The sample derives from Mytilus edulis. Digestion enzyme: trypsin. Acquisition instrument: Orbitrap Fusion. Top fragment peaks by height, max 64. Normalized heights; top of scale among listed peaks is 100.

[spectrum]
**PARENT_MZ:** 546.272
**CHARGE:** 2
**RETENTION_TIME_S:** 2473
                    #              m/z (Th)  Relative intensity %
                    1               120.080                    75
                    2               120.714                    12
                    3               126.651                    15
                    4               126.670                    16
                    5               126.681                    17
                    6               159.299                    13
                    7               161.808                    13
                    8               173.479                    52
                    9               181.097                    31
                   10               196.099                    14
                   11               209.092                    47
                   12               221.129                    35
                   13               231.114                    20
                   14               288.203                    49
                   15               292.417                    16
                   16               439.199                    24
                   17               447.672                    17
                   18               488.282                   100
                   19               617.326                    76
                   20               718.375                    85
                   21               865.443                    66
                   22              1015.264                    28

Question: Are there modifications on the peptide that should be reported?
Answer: No, there is none to report.

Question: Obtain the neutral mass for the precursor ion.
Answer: Result 1090.529 Da; calc: (m/z − 1.00728) × 2.

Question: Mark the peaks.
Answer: 120.08 = imm(F), 209.09 = b2-H2O+, 288.20 = y2+, 488.28 = y4+, 617.33 = y5+, 718.38 = y6+, 865.44 = y7+

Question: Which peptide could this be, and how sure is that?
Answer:
* EPFTEAELR	0.99

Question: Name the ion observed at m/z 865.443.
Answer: It is y7+ at m/z 865.443: the last 7 residues (FTEAELR), charge 1+.

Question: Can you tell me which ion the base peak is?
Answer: Peak m/z 488.282 -> y4+: the last 4 residues (AELR), charge 1+.

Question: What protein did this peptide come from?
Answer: Dolichyl-diphosphooligosaccharide--protein glycosyltransferase subunit 1 (MEDL_18296, A0A8S3R481), residues 743 to 751 (shared; other genes: 1).